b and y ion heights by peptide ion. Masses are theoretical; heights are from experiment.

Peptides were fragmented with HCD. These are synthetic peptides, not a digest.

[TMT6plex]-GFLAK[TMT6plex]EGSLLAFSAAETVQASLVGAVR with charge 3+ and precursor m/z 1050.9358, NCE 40
175.119	25	y1
274.187	3	y2
287.192	11	b1
345.224	3	y3
402.246	12	y4
434.260	18	b2
488.323	9	b5^2
501.314	9	y5
547.344	15	b3
552.845	19	b6^2
581.355	15	b7^2
614.398	7	y6
618.381	13	b4
624.871	91	b8^2
681.413	96	b9^2
701.430	15	y7
737.955	100	b10^2
772.468	23	y8
773.474	94	b11^2
847.008	27	b12^2
890.524	25	b13^2
900.526	31	y9
926.043	12	b14^2
961.561	12	b15^2
975.639	5	b5
999.595	23	y10
1026.083	11	b16^2
1076.606	7	b17^2
1100.642	34	y11
1104.682	7	b6
1161.703	4	b7
1229.685	25	y12
1248.735	9	b8
1267.213	1	y23^2
1300.722	30	y13
1302.732	3	y24^2
1361.819	8	b9
1371.759	19	y14
1458.791	27	y15
1474.903	5	b10
1488.844	1	b26^2
1545.940	3	b11
1605.859	17	y16
1676.897	15	y17
1789.981	5	y18

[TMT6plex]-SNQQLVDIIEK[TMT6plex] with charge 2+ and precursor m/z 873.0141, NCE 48
317.202	64	b1
376.276	71	y1
431.245	76	b2
505.318	46	y2
559.304	90	b3
618.402	21	y3
687.362	100	b4
731.486	15	y4
800.446	35	b5
846.513	9	y5
899.515	10	b6
945.582	4	y6
1014.542	43	b7
1127.626	2	b8

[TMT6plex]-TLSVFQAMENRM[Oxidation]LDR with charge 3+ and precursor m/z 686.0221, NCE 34
175.119	100	y1
331.218	13	b1
410.708	20	y6^2
444.302	7	b2
531.334	13	b3
630.402	47	b4
753.900	7	b11^2
777.471	20	b5
905.529	7	b6
941.474	20	b14^2